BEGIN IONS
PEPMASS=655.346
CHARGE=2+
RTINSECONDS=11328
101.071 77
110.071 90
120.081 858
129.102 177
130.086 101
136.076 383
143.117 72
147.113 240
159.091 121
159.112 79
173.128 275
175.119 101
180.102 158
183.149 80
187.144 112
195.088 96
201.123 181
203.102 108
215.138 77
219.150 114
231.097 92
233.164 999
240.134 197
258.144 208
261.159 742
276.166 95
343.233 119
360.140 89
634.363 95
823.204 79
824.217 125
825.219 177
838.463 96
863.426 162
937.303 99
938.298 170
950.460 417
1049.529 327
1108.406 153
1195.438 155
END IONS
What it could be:
#1 LFVSNDAATMIK, 90%
Elemental formula: C58H96N14O18S | Theoretical neutral mass: 1308.6748 Da | Intensity explained: 51% | Precursor neutral mass: 1308.677 Da
Matched peaks: 120.08 (imm. F), 129.10 (y1-H2O), 130.09 (y1-NH3), 147.11 (y1), 233.16 (a2), 261.16 (b2), 634.36 (y6), 863.43 (y8), 950.46 (y9), 1049.53 (y10)

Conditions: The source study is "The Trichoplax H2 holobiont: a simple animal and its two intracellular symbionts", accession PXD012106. The sample was taken from Trichoplax sp. H2. Sample conditions: material: whole animals. Proteolysis was carried out with trypsin. Run on Q Exactive, fragmented with HCD.